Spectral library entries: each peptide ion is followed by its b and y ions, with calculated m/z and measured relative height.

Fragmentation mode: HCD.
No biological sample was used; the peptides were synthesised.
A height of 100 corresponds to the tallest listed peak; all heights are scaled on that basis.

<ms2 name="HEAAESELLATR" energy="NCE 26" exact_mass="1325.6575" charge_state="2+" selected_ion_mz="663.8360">
<mz>175.119 267.109 276.167 338.146 347.204 409.183 434.196 460.288 490.738 538.226 573.372 595.307 625.258 702.414 754.300 789.446 867.384 918.489 980.468 989.526 1051.505 1060.563 1152.553 1189.606</mz>
<intensity>4 88 3 16 6 11 1 4 1 11 6 1 2 4 3 18 3 15 4 26 2 100 1 38</intensity>
<annotation>"y1+" "b2+" "y2+" "b3+" "y3+" "b4+" "b8++" "y4+" "b9++" "b5+" "y5+" "y11++" "b6+" "y6+" "b7+" "y7+" "b8+" "y8+" "b9+" "y9+" "b10+" "y10+" "b11+" "y11+"</annotation>
</ms2>

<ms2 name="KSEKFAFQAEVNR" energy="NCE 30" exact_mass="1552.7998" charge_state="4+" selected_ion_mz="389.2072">
<mz>173.092 175.119 194.619 216.134 289.162 310.674 345.177 346.192 388.230 419.727 473.272 483.756 517.273 519.274 583.796 588.310 605.322 620.340 691.377 716.369 838.446</mz>
<intensity>3 45 3 2 63 1 6 6 100 23 4 5 34 4 1 15 1 3 8 1 3</intensity>
<annotation>"b3++" "y1+" "y3++" "b2+" "y2+" "b5++" "b3+" "b6++" "y3+" "b7++" "b4+" "b8++" "y4+" "b9++" "b10++" "y5+" "y10++" "b5+" "b6+" "y6+" "b7+"</annotation>
</ms2>

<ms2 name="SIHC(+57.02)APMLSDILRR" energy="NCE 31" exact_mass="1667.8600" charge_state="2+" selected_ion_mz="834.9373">
<mz>175.119 338.182 498.213 550.816 557.388 569.250 666.350 734.879 791.421 910.427 1100.625 1112.486 1171.662 1331.692 1494.756</mz>
<intensity>71 56 47 10 56 48 23 100 8 7 39 36 10 19 23</intensity>
<annotation>"y1+" "b3+" "b4+" "y9++" "y4+" "b5+" "y11++" "y12++" "y13++" "b8+" "y9+" "b10+" "y10+" "y11+" "b13+"</annotation>
</ms2>

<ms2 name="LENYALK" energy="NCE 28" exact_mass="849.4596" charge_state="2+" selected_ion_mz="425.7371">
<mz>147.113 243.134 260.197 331.234 494.297 591.277 608.340 737.383</mz>
<intensity>46 34 22 9 15 20 100 85</intensity>
<annotation>"y1+" "b2+" "y2+" "y3+" "y4+" "b5+" "y5+" "y6+"</annotation>
</ms2>

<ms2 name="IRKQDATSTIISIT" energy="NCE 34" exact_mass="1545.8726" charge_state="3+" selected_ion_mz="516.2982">
<mz>120.066 233.150 270.192 321.190 356.709 407.233 450.749 501.272 557.814 614.356 641.373 657.872 712.410 813.458 900.490 1001.537 1114.621 1314.738</mz>
<intensity>100 18 9 4 3 10 12 62 66 9 11 11 10 13 9 18 20 2</intensity>
<annotation>"y1+" "y2+" "b2+" "b5++" "b6++" "b7++" "b8++" "b9++" "b10++" "b11++" "b5+" "b12++" "b6+" "b7+" "b8+" "b9+" "b10+" "b12+"</annotation>
</ms2>

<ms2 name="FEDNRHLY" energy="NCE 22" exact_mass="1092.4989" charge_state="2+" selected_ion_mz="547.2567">
<mz>182.081 277.118 295.165 351.688 392.145 400.178 409.201 456.720 473.723 662.289 702.368 799.348 817.395 912.432 946.438</mz>
<intensity>10 9 16 6 6 19 9 100 10 3 8 33 19 4 3</intensity>
<annotation>"y1+" "b2+" "y2+" "y5++" "b3+" "b6++" "y6++" "b7++" "y7++" "b5+" "y5+" "b6+" "y6+" "b7+" "y7+"</annotation>
</ms2>

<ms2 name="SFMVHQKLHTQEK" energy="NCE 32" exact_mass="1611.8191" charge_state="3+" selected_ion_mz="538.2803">
<mz>147.113 235.108 366.148 442.253 486.260 505.262 574.812 624.346 642.321 689.867 755.405 763.401 883.500 1011.558</mz>
<intensity>100 42 14 5 5 17 91 42 26 88 14 5 15 15</intensity>
<annotation>"y1+" "b2+" "b3+" "y7++" "b8++" "y4+" "y9++" "y10++" "y5+" "y11++" "y6+" "y12++" "y7+" "y8+"</annotation>
</ms2>

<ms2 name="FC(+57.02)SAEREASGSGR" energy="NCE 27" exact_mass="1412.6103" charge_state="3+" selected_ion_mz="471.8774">
<mz>175.119 232.117 232.140 267.635 308.106 319.172 376.194 395.138 410.207 440.685 463.226 474.728 476.203 510.247 519.719 534.263 553.763 633.778 663.306 880.362 951.399</mz>
<intensity>1 1 1 1 7 1 1 1 2 1 3 3 1 9 1 1 100 40 1 1 1</intensity>
<annotation>"y1+" "y5++" "y2+" "y6++" "b2+" "y3+" "y4+" "b3+" "y8++" "b7++" "y5+" "y9++" "b8++" "y10++" "b9++" "y6+" "y11++" "y12++" "y7+" "b7+" "b8+"</annotation>
</ms2>

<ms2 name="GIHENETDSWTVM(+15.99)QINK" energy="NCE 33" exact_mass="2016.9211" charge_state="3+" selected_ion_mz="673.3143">
<mz>147.113 171.113 219.111 261.156 308.172 325.171 340.654 374.240 374.705 391.177 425.229 437.214 448.691 492.207 502.298 518.268 551.257 585.247 635.770 649.334 680.300 748.402 758.822 781.348 849.450 896.374 983.406 1035.529 1122.561 1169.486 1237.588 1270.533 1369.602 1516.637</mz>
<intensity>32 3 9 72 35 5 4 29 10 6 8 29 9 11 26 4 20 3 5 93 39 74 2 17 100 47 69 11 4 13 2 6 5 2</intensity>
<annotation>"y1+" "b2+" "b4++" "y2+" "b3+" "y5++" "b6++" "y3+" "y6++" "b7++" "y7++" "b4+" "b8++" "b9++" "y4+" "y8++" "b5+" "b10++" "b11++" "y5+" "b6+" "y6+" "b13++" "b7+" "y7+" "b8+" "b9+" "y8+" "y9+" "b10+" "y10+" "b11+" "b12+" "b13+"</annotation>
</ms2>

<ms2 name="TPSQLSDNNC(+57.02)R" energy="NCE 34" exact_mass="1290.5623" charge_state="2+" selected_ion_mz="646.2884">
<mz>175.119 199.108 286.140 335.150 383.151 414.198 439.693 449.193 503.722 527.282 547.238 563.235 595.765 614.314 678.262 729.341 765.294 878.378 1006.437 1093.469 1190.522</mz>
<intensity>7 26 7 5 1 16 1 6 1 4 1 39 20 1 21 1 100 67 22 53 3</intensity>
<annotation>"y1+" "b2+" "b3+" "y2+" "y6++" "b4+" "y7++" "y3+" "y8++" "b5+" "y9++" "y4+" "y10++" "b6+" "y5+" "b7+" "y6+" "y7+" "y8+" "y9+" "y10+"</annotation>
</ms2>